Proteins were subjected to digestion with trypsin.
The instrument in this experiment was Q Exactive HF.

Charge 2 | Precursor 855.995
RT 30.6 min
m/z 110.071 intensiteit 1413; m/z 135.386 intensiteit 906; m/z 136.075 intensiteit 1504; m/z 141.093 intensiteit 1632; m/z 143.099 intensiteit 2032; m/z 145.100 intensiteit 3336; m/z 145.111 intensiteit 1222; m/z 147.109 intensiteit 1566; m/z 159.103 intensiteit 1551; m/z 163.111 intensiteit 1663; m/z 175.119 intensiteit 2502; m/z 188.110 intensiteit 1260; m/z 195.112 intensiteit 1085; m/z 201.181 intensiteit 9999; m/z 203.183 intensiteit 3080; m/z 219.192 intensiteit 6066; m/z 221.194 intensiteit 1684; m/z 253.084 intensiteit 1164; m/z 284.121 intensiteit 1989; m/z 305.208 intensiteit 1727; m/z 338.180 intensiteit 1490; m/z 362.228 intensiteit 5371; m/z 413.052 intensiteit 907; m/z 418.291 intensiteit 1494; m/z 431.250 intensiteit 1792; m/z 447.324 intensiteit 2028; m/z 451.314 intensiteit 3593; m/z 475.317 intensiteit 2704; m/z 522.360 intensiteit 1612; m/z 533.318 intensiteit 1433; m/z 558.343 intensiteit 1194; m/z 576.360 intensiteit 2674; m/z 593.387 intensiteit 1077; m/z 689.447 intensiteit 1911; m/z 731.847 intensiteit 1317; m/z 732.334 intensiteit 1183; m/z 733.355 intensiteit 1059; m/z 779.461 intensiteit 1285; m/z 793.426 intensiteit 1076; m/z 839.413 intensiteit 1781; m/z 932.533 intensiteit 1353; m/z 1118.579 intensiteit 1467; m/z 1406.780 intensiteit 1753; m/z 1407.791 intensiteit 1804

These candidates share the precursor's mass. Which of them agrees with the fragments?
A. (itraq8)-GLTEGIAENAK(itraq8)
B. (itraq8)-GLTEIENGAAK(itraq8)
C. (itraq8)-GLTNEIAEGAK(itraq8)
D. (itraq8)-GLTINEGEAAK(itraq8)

Answer: D

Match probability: 99%
Ions assigned: 305.208 = cleaved tag, 362.228 = b1+, 447.324 = a2+, 451.314 = y1+, 475.317 = b2+, 522.360 = y2+, 558.343 = b3-H2O+, 576.360 = b3+, 593.387 = y3+, 689.447 = b4+, 779.461 = y5+, 932.533 = b6+, 1118.579 = b8+